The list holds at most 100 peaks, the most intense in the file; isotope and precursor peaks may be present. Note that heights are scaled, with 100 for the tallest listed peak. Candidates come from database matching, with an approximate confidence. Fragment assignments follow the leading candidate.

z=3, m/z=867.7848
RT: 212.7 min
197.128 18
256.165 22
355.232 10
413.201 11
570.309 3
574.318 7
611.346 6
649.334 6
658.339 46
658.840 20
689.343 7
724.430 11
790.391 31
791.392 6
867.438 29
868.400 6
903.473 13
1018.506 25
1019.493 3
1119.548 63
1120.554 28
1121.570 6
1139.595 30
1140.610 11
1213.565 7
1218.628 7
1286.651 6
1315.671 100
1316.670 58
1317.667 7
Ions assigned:
| m/z | ion |
|---|---|
| 574.318 | y5 |
| 689.343 | y6 +D |
| 790.391 | y7 +T |
| 903.473 | y8 +L |
| 1018.506 | y9 +D |
| 1119.548 | y10 +T |
| 1218.628 | y11 +V |
| 1315.671 | y12 +P |
| 658.339 | y12^2 |
| 256.165 | b3 +AAL |
| 355.232 | b4 +V |
| 611.346 | b6 +QQ |
| 724.430 | b7 +L |
| 1139.595 | b11 |
| 649.334 | y12-H2O^2 |
| 197.128 | int PV |
| 413.201 | int PVTD |
| 658.840 | y12^2 13C |
| 791.392 | y7 13C |
| 1120.554 | y10 13C |
| 1316.670 | y12 13C |
| 1317.667 | y12 13C2 |
Sequence: AALVQQLTEQGFPVTDLTDNELAK
Estimated probability: 0.99
Modifications: none
Calculated monoisotopic mass: 2600.3334 Da
Explained intensity: 88%
Bond coverage: 13 of 23
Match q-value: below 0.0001
From protein: L-threonine dehydratase (ilvA-II, Q88CN1)
Taxon: Pseudomonas putida
Measured neutral mass: 2600.333 Da

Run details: Sample species: Pseudomonas putida KT2440. Recorded for this sample: strain: PaW85 (KT2440 isogenic); material: whole cells; genotype: wild type; medium: M9 glucose + casamino acids; time: mid-log phase. Proteins were cut into peptides with trypsin. Measured on LTQ Orbitrap XL.